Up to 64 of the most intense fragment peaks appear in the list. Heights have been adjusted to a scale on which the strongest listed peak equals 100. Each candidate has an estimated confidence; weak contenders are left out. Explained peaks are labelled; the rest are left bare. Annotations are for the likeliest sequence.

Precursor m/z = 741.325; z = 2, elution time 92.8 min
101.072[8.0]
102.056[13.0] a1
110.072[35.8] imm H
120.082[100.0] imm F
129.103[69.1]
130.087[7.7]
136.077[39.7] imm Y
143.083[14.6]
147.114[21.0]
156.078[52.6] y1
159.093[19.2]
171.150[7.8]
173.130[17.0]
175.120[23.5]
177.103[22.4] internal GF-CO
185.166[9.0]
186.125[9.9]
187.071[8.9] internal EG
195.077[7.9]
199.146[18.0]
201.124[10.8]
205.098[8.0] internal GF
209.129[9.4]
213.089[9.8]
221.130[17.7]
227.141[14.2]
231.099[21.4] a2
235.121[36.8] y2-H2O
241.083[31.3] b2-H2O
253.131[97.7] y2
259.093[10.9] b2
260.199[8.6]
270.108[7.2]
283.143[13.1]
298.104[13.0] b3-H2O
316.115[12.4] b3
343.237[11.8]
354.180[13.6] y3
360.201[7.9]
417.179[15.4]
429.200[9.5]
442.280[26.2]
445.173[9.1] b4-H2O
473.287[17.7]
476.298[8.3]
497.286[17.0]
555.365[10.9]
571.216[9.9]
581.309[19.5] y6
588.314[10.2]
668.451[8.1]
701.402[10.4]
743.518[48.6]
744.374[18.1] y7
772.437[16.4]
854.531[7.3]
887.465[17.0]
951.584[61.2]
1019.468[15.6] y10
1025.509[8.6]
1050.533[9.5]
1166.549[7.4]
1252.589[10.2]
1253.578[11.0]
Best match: EEGFGSMYGGLTPH
Reliability: 0.99
Modified residues: none
Calculated mass: 1480.6293 Da
Explained intensity: 46%
Observed mass: 1480.635 Da
Order not shown by the fragments: G5-M7, G9-L11

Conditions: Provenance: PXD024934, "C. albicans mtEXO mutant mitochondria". The sample analysed here came from Candida albicans. Sample conditions: material: isolated mitochondria; extract: FASP trypsin digest. Protein digestion was performed with trypsin. MS instrument: LTQ Orbitrap Elite | fragmentation: HCD.